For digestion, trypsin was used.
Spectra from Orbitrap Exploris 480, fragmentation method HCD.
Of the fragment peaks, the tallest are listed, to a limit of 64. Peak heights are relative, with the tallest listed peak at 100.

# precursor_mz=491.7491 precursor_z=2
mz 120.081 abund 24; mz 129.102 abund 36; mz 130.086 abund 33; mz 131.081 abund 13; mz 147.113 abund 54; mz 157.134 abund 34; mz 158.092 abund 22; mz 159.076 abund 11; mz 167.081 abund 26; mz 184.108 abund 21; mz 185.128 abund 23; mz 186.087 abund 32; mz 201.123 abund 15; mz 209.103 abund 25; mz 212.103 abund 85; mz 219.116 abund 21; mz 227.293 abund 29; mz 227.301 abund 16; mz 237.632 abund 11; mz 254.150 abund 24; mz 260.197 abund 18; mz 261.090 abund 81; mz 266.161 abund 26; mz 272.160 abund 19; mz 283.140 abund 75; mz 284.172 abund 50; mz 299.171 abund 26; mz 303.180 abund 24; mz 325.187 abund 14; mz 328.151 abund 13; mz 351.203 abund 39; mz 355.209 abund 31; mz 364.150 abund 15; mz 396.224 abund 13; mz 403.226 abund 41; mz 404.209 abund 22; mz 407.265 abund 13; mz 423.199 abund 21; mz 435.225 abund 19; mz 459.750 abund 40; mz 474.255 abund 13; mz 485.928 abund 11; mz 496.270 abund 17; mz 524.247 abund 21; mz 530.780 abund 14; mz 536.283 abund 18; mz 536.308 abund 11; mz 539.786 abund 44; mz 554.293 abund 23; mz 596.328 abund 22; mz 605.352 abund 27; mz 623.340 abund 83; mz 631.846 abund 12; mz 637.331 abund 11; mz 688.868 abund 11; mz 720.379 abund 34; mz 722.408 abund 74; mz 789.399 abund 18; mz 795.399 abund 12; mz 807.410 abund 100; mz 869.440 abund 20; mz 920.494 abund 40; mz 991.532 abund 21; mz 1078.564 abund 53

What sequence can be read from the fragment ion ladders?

Precursor m/z 491.7491 at 2+ works out to 981.484 Da neutral mass.

Take water plus a proton (19.018) as the start and read the y series from the C-terminus:
y1 147.113: +128.095 = K
y2 260.197: +113.084 = L/I
y3 407.265: +147.068 = F
y4 536.308: +129.043 = E
y5 623.340: +87.032 = S
y6 722.408: +99.068 = V
y7 869.440: +147.032 = M(+15.99)
The whole peptide (MH+) lies 113.05 above the last y ion, matching A with the terminal +42.01

Peptide match [Acetyl]-AM[Oxidation]VSEFLK; calc. mass 981.484 Da. Note that the steps do not separate L from I.

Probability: 0.99
Explained peaks: y5 (623.340), b2 (261.090), y6 (722.408), y1 (147.113), y7-CH4SO++ (403.226), p-CH4SO++ (459.750), y1-H2O (129.102), y1-NH3 (130.086), imm F (120.081), y7 (869.440), y7++ (435.225), y2 (260.197), int SEF (364.150), y3 (407.265), y4 (536.308)